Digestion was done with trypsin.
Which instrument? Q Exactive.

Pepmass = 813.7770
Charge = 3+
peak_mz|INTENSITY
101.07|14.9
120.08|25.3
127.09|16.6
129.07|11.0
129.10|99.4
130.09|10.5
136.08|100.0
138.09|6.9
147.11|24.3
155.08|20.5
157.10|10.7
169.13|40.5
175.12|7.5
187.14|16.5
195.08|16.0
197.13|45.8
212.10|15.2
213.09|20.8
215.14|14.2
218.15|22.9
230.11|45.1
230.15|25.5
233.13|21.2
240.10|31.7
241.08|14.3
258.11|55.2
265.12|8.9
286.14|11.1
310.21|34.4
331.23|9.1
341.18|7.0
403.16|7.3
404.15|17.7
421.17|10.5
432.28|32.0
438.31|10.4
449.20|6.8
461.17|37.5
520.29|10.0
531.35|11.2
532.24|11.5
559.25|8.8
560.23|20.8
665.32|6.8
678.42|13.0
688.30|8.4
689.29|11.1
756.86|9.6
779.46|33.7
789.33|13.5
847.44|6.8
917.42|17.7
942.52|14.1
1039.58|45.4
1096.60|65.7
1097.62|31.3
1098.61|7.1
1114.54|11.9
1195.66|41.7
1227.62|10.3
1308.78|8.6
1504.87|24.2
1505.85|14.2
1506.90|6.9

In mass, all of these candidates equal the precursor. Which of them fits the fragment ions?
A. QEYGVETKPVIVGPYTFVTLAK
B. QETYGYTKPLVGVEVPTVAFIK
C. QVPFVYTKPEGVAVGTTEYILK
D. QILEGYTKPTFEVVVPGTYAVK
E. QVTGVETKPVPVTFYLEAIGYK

Select A (QEYGVETKPVIVGPYTFVTLAK). The counts of b and y ions that match are 15 for A, 3 for B, 2 for C, 1 for D and 3 for E.

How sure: 99%
Labelled peaks: [(147.11, "y1"), (218.15, "y2"), (331.23, "y3"), (432.28, "y4"), (531.35, "y5"), (678.42, "y6"), (779.46, "y7"), (942.52, "y8"), (1039.58, "y9"), (520.29, "y9^2+"), (1096.60, "y10"), (1195.66, "y11"), (1504.87, "y14"), (258.11, "b2"), (421.17, "b3"), (129.10, "y1-18"), (130.09, "y1-17"), (240.10, "b2-18"), (241.08, "b2-17"), (403.16, "b3-18"), (404.15, "b3-17"), (461.17, "b4-17"), (559.25, "b5-18"), (560.23, "b5-17"), (688.30, "b6-18"), (689.29, "b6-17"), (789.33, "b7-18"), (917.42, "b8-18"), (1114.54, "b10-17"), (1227.62, "b11-17"), (101.07, "a1"), (230.11, "a2"), (127.09, "GP-28 internal"), (155.08, "GP internal"), (157.10, "GV internal"), (169.13, "PV-28 internal"), (187.14, "TL-28 internal"), (197.13, "PV internal"), (215.14, "TL internal"), (230.15, "TK internal"), (265.12, "YT internal"), (286.14, "GVE internal"), (310.21, "PVI internal"), (438.31, "KPVI internal"), (120.08, "imm. F"), (136.08, "imm. Y")]